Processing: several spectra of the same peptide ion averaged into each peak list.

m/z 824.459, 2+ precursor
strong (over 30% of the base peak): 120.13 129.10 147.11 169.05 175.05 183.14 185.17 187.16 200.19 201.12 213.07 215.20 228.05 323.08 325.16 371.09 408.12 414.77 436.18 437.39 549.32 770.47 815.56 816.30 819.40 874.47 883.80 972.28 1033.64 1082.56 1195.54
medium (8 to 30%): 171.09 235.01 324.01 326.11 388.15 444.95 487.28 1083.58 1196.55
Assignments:
| m/z | ion |
|---|---|
| 120.13 | imm F |
| 129.10 | y1-H2O |
| 147.11 | y1 |
| 323.08 | b3-NH3 |
| 388.15 | y3 |
| 436.18 | b4-NH3 |
| 549.32 | b5-NH3 |
| 815.56 | p-H2O(2+) |
| 1082.56 | y9 |
| 1083.58 | y9 isotope |
| 1195.54 | y10 |
| 1196.55 | y10 isotope |
Top candidate: QPNILAEYIAFQLK
Confidence in the match: 0.90
Other possibilities: -
Mods: none
Matched intensity: 33%
Protein match: Small ribosomal subunit protein uS3c (rps3, P06586)
Residues whose order the peaks leave open: Q1-I4, A6-F11, Q12-L13

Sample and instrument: Sample: Zea mays. Tandem mass spectra were obtained by HCD. Fragment tolerance: 0.5 m/z.